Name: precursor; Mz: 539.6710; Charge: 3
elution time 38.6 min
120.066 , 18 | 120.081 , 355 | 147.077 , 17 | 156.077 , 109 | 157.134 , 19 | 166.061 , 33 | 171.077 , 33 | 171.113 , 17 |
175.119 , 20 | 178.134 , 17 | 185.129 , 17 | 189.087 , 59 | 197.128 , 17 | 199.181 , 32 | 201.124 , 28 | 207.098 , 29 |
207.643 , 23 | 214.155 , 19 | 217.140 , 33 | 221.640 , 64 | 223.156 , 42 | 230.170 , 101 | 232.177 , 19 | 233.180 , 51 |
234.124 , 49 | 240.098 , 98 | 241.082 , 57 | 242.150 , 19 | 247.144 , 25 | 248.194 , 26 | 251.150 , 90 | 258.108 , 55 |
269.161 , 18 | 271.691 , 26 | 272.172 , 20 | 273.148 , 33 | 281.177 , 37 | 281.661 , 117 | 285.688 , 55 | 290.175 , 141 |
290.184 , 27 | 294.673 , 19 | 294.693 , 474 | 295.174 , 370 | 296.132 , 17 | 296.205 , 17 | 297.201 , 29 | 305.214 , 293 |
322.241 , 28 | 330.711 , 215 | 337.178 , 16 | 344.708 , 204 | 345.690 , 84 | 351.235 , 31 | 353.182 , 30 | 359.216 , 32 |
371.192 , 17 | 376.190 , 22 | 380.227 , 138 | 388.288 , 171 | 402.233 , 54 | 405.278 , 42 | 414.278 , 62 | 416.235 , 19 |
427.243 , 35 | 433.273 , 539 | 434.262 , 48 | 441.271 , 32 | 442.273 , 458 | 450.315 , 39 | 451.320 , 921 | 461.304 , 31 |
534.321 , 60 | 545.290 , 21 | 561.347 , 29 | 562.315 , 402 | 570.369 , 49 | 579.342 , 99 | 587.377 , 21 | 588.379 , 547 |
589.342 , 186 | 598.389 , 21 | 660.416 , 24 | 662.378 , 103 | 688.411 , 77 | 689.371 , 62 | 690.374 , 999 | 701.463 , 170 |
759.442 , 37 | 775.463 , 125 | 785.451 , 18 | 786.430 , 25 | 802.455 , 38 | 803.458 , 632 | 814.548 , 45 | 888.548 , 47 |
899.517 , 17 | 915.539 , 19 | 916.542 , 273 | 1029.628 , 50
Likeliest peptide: [TMTpro]-QEQLLLHK[TMTpro]
Confidence: 0.99
Mods: a TMTpro tag on the N-terminus and a TMTpro tag on K8
Calculated monoisotopic mass: 1615.9907 Da
Mass error: +0.3 ppm
Matched intensity: 58%
Bonds covered: 7 of 7
Assigned peaks: b3 = 690.374, y1 = 451.320, b4 = 803.458, y2 = 588.379, b1 = 433.273, y2²⁺ = 294.693, b2 = 562.315, whole tag = 305.214, b5 = 916.542, y3 = 701.463, a4 = 775.463, a3 = 662.378, internal EQ-H2O = 240.098, internal LH = 251.150, a2 = 534.321, internal EQ = 258.108, b6 = 1029.628, y2-H2O = 570.369, a5 = 888.548, y4 = 814.548, internal LH-CO = 223.156, a1 = 405.278, y3²⁺ = 351.235, internal EQL-H2O = 353.182, b4-NH3 = 786.430, b2-NH3 = 545.290, internal QL-CO = 214.155, internal QL = 242.150, b4-H2O = 785.451, b5-NH3 = 899.517, internal EQL = 371.192

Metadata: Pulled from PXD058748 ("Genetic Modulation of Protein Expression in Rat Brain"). The sample comes from Rattus norvegicus. Sample conditions: material: whole brain. Proteolytic enzyme: trypsin. Instrument used: Orbitrap Fusion. Fragmentation used: HCD.